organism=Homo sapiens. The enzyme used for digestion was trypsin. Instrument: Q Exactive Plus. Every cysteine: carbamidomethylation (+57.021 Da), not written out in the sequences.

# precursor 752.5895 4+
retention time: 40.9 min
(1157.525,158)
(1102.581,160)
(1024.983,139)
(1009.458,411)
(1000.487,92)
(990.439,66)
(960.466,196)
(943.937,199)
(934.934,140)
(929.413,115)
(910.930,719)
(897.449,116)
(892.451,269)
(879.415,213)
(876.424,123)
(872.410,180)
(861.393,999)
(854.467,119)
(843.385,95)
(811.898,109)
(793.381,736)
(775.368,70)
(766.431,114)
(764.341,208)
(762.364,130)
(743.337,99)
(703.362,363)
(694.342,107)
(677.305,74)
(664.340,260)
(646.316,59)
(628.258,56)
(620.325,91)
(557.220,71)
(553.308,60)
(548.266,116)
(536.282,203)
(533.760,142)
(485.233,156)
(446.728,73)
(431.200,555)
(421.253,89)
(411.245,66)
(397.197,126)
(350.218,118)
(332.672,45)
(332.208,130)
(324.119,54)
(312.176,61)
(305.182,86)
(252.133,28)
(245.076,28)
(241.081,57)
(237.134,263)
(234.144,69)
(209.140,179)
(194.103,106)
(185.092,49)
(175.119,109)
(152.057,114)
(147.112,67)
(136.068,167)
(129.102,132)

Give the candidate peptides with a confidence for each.
HVIADQEVMETNRVES[Phospho]VEPSENEASK, probability 99%

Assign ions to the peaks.
129.102 y_1-18; 147.112 y_1; 185.092 int(PS); 209.140 a_2; 234.144 y_2; 237.134 b_2; 305.182 y_3; 332.208 b_3-18; 332.672 b_6^2+; 350.218 b_3; 397.197 b_7^2+; 421.253 b_4; 431.200 y_8^2+; 446.728 b_8^2+; 536.282 b_5; 548.266 y_5; 557.220 int(PSENE); 628.258 int(PSENEA); 664.340 b_6; 677.305 y_6; 762.364 b_13^2+; 764.341 y_7; 775.368 b_7-18; 793.381 b_7; 811.898 b_14^2+; 843.385 y_8-18; 861.393 y_8; 876.424 b_15^2+; 879.415 y_16-98^2+; 892.451 b_8; 910.930 b_16-98^2+; 943.937 y_17-98^2+; 960.466 b_17-98^2+; 990.439 y_9; 1009.458 b_17^2+; 1024.983 b_18-98^2+

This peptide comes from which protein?
Pinin (PNN, Q9H307), residues 398 to 423.

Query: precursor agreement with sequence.
The m/z should be 752.5892 in theory, so the error is +0.4 ppm.

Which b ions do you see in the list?
b2, b3, b4, b5, b6, b7, b8, b13, b14, b15 and b17.